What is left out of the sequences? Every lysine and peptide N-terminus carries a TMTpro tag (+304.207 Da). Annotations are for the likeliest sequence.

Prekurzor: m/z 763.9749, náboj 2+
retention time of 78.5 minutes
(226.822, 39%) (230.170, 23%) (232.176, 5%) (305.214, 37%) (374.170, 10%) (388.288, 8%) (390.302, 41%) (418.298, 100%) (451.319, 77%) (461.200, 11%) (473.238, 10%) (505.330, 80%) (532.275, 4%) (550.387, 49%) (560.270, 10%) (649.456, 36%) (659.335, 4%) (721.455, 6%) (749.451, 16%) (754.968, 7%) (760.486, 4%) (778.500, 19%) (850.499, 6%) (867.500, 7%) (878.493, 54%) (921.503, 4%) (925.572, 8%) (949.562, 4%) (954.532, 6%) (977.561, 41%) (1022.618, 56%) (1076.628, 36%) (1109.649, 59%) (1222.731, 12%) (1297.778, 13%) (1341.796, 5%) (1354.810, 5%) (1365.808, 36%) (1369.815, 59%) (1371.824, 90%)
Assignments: 451.319 is y1 | 550.387 is y2 | 649.456 is y3 | 778.500 is y4 | 925.572 is y5 | 1022.618 is y6 | 1109.649 is y7 | 418.298 is b1 | 505.330 is b2 | 749.451 is b4 | 878.493 is b5 | 977.561 is b6 | 1076.628 is b7 | 760.486 is y4-H2O | 390.302 is a1 | 721.455 is a4 | 850.499 is a5 | 949.562 is a6 | 754.968 is parent-H2O 2+ | 374.170 is internal PFE | 461.200 is internal SPFE | 473.238 is internal PFEV | 305.214 is tag ion
Plausible peptides:
#1 ISPFEVVK (very strong, 99%)
Calculated monoisotopic mass: 1525.9365 Da; Error: -0.8 ppm; Intensity explained: 70%; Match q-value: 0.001

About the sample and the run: Proteolysis was carried out with trypsin. These spectra were measured on Orbitrap Fusion Lumos.